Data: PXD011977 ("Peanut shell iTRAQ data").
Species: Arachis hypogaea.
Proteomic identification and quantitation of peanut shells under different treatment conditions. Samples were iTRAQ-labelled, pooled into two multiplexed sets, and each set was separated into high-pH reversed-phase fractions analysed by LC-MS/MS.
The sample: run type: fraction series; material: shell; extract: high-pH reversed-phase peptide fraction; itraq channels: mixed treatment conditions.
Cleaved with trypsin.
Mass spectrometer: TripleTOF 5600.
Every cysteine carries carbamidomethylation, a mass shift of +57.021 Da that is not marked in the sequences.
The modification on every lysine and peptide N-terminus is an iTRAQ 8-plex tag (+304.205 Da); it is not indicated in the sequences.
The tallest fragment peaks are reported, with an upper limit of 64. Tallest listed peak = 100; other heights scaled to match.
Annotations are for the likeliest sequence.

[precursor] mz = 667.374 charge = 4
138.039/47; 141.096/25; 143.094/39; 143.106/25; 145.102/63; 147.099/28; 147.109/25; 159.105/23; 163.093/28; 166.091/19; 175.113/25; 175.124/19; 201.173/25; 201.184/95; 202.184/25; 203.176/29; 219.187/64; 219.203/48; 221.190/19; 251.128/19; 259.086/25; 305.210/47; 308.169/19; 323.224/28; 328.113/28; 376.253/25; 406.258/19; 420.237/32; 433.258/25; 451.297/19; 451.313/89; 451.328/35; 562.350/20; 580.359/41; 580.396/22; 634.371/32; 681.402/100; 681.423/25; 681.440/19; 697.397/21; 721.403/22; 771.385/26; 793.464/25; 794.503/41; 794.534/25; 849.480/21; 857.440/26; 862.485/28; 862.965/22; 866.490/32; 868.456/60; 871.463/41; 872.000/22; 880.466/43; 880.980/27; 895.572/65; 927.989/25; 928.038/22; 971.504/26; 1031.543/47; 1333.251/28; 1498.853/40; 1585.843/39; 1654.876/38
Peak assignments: 451.313: y1 +K, 580.359: y2 +E, 681.402: y3 +T, 794.503: y4 +L, 406.258: b1 +T, 895.572: b3 +GK, 634.371: b7^2+, 721.403: b9^2+ +SS, 1585.843: b11 +GS, 880.466: b13^2+ +SS, 562.350: y2-H2O, 1654.876: b12-H2O, 871.463: b13-H2O^2+, 927.989: b14-H2O^2+, 305.210: cleaved tag
What it could be:
- TGKPSSTSSGSSSILTEK, probability 99%
Theoretical neutral mass: 2665.4902 Da
Intensity explained: 31%
Bond coverage: 10 of 17
Measured neutral mass: 2665.467 Da